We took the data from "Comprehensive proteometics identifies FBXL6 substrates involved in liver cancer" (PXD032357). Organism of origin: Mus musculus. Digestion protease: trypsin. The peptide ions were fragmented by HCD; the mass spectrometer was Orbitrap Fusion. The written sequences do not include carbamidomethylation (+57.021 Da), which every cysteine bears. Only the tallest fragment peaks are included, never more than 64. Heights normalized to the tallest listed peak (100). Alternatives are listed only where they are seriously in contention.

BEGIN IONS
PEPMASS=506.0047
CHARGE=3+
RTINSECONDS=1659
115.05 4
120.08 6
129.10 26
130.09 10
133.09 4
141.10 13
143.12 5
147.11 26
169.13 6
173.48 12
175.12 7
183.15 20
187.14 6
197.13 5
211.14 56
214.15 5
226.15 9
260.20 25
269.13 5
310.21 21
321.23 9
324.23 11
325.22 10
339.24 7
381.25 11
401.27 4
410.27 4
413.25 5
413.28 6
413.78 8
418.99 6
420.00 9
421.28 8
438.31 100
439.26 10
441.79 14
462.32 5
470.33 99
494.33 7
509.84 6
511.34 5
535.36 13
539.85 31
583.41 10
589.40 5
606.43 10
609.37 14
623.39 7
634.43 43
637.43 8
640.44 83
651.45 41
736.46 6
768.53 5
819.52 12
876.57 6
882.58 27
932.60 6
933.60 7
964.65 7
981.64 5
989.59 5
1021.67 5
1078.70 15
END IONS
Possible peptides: {"KPLVPVK[GG]GIPLIK": "near certain, 99%"}
Modifications: a diglycine remnant of ubiquitin on K7; Elemental formula: C73H130N18O16; Monoisotopic mass: 1514.9912 Da; Error: +0.7 ppm; Explained intensity: 72%; Bonds covered: 11 of 12; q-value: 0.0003; Residues whose order the peaks leave open: K1-P2
Annotated peaks: 129.10 [y1-18], 130.09 [y1-17], 147.11 [y1], 169.13 [internal VP-28], 187.14 [y3^2+], 197.13 [internal VP], 211.14 [b4-17^2+], 226.15 [b2], 260.20 [y2], 310.21 [internal PLV], 321.23 [b3-18], 324.23 [internal IPL], 339.24 [b3], 381.25 [internal GIPL], 421.28 [b4-17], 438.31 [b4], 441.79 [y7^2+], 470.33 [y4], 535.36 [b5], 539.85 [y9^2+], 583.41 [y5], 606.43 [a6], 609.37 [internal PVK[GG]GI], 634.43 [b6], 640.44 [y6], 876.57 [b7], 882.58 [y7], 933.60 [b8], 981.64 [y8], 1078.70 [y9]